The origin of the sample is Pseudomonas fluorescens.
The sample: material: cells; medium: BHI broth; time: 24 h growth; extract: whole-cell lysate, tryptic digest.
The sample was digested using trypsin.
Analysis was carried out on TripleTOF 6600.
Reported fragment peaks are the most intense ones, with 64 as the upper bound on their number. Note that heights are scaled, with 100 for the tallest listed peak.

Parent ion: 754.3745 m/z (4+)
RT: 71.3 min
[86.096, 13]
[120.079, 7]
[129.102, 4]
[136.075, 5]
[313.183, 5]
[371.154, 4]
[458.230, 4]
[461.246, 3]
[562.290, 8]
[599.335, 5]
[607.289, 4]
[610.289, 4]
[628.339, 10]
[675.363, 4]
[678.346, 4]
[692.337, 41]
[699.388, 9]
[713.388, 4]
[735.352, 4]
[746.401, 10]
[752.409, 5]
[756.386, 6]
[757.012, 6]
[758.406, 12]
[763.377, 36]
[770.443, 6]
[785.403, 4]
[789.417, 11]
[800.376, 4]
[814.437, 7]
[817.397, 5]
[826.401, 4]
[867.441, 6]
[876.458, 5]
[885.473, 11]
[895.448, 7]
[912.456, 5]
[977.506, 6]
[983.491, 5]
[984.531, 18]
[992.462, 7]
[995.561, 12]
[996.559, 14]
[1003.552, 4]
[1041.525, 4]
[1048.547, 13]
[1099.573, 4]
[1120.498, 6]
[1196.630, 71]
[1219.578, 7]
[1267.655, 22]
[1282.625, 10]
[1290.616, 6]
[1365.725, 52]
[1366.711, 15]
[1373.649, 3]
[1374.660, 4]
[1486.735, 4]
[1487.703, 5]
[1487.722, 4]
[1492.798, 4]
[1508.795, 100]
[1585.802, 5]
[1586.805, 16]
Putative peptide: AYAEHLNLAGNAGFGYPASDPQAIKEPGR
Probability correct: 90%
Mods: none | Chemical formula: C134H200N38O42 | Bonds covered: 10 of 28 | Precursor neutral mass: 3013.469 Da | Order taken from the database: A1-L8, G10-A12, P17-D20, P21-Q22, A23-K25, E26-R29
Annotation:
y4+: 458.230
y7+: 770.443
y9+: 995.561
y13+: 1365.725
y15+: 1585.802
y17++: 895.448
b8+: 912.456
b9+: 983.491
b13+: 1282.625
b15+: 1486.735
y14-NH3++: 756.386
y22-H2O++: 1099.573
b15-NH3++: 735.352
internal PASD: 371.154
immonium L/I: 86.096
immonium F: 120.079
immonium Y: 136.075
y9+ iso1: 996.559